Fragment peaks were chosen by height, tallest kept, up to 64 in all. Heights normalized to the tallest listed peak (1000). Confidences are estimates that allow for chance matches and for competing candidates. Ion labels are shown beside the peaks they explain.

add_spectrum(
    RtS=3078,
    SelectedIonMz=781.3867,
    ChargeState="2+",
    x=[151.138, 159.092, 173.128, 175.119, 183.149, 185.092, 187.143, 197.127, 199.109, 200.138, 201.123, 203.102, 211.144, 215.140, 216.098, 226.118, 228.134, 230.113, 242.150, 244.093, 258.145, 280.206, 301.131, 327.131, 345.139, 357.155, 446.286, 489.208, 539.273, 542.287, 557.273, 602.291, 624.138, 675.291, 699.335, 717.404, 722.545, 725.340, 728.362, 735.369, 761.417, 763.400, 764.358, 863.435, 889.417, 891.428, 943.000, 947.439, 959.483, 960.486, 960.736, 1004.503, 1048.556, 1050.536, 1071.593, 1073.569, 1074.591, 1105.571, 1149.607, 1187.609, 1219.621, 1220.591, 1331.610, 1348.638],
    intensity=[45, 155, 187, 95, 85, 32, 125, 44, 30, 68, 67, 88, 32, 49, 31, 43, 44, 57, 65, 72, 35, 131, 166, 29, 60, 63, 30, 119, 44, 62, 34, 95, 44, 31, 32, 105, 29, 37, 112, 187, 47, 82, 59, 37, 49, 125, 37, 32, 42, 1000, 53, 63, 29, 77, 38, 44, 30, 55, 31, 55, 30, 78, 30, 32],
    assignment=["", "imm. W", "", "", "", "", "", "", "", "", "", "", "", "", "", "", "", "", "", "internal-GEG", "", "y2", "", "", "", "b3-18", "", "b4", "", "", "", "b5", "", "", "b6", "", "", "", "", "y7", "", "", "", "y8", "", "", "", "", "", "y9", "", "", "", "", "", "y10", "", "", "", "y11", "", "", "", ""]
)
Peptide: TSWNIPQPGEGDVR[Label:13C(6)] (prob. 0.85)
Share of listed intensity explained: 40%
Bond coverage: 6 of 13
Protein match: 5-formyltetrahydrofolate cyclo-ligase (MTHFS, P49914)
Protein positions: 107-120
Precursor neutral mass: 1560.759 Da

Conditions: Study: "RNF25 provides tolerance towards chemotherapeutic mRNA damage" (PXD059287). Species sampled: Homo sapiens. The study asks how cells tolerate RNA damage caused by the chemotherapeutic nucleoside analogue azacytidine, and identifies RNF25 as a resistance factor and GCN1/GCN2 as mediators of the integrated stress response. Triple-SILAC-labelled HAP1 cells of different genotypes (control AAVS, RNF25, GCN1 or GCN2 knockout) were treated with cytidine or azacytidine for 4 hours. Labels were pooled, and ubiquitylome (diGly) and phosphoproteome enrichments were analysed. Experimental condition: strain: HAP1; material: cells; dose: 5 µM; time: 4 hours; extract: diGly (ubiquitin remnant) peptide enrichment. Enzymatic digestion was performed using trypsin. The instrument was Q Exactive Plus, and the fragmentation method was HCD.